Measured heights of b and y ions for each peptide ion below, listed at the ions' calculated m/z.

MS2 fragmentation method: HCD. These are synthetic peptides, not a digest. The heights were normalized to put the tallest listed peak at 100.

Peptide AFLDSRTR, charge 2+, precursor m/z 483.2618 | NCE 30
175.119 17 y1
219.113 34 b2
260.154 100 y4(2+)
276.167 5 y2
317.667 8 y5(2+)
332.197 2 b3
374.209 18 y6(2+)
447.224 3 b4
447.743 20 y7(2+)
519.300 17 y4
634.327 25 y5
690.357 4 b6
747.411 11 y6
791.405 4 b7

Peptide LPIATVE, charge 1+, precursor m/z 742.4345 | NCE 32
148.060 2 y1
211.144 100 b2
247.129 24 y2
324.228 50 b3
348.177 4 y3
395.265 71 b4
419.214 12 y4
496.313 44 b5
595.381 17 b6
629.350 28 y6

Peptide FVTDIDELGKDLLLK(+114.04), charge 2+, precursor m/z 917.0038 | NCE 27
247.144 16 b2
261.156 100 y1
348.192 5 b3
374.240 69 y2
463.219 19 b4
487.324 15 y3
576.303 8 b5
600.408 4 y4
617.304 2 b11(2+)
673.846 3 b12(2+)
685.898 2 y11(2+)
691.330 4 b6
715.435 4 y5
730.388 3 b13(2+)
743.412 2 y12(2+)
793.935 15 y13(2+)
820.372 13 b7
843.530 7 y6
900.551 37 y7
933.456 15 b8
990.478 6 b9
1013.635 15 y8
1118.573 2 b10
1142.678 10 y9
1233.600 8 b11
1257.705 31 y10
1346.684 16 b12
1370.789 7 y11
1459.768 26 b13
1485.816 6 y12
1572.852 25 b14
1586.864 8 y13

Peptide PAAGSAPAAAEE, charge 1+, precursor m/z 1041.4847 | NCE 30
169.097 12 b2
240.134 38 b3
277.103 3 y2
297.156 13 b4
348.140 3 y3
384.188 14 b5
419.177 6 y4
455.225 35 b6
552.278 7 b7
587.267 100 y6
623.315 13 b8
658.304 13 y7
694.352 16 b9
765.389 12 b10
802.358 3 y9
873.395 3 y10
894.432 9 b11

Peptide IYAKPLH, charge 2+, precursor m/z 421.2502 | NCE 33
156.077 67 y1
247.658 1 y4(2+)
269.161 8 y2
277.155 12 b2
283.176 3 y5(2+)
364.708 24 y6(2+)
366.214 100 y3
494.309 16 y4
565.346 37 y5
573.340 9 b5
728.409 24 y6

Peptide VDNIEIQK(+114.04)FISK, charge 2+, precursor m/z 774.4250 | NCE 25
147.113 20 y1
234.145 58 y2
329.146 38 b3
347.229 22 y3
442.230 15 b4
494.297 26 y4
571.272 25 b5
610.356 10 y9(2+)
667.377 44 y10(2+)
684.356 17 b6
724.891 17 y11(2+)
736.435 31 y5
864.494 49 y6
977.578 67 y7
1054.553 15 b8
1106.620 100 y8
1201.621 14 b9
1219.704 16 y9
1314.705 25 b10